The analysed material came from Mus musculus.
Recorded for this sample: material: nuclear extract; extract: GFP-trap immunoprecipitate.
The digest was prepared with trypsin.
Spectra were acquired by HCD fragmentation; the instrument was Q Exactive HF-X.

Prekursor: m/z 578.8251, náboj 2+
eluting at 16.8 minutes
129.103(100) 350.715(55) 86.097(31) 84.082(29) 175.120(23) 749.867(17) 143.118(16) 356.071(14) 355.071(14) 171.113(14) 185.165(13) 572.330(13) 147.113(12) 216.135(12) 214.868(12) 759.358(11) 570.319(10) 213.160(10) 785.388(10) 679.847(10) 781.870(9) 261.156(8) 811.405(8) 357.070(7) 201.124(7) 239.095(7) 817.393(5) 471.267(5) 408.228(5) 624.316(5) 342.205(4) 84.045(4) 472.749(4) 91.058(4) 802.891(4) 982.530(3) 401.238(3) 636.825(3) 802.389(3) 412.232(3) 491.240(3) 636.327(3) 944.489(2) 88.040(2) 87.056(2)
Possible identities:
- LVEDKPGSRR (confidence 98%)
Monoisotopic mass: 1155.6360 Da; Precursor mass error: -0.3 ppm; Matched intensity: 39%; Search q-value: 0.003; Precursor neutral mass: 1155.636 Da; Stretches of unproven order: L1-V2, P6-R9
Matched peaks: [(175.120, "y1"), (572.330, "y5"), (350.715, "y6^2"), (408.228, "y7^2"), (944.489, "y8"), (472.749, "y8^2"), (213.160, "b2"), (342.205, "b3"), (982.530, "b9"), (185.165, "a2"), (570.319, "precursor-NH3^2"), (84.045, "imm. E-H2O"), (84.082, "imm. K-NH3"), (86.097, "imm. L/I"), (88.040, "imm. D")]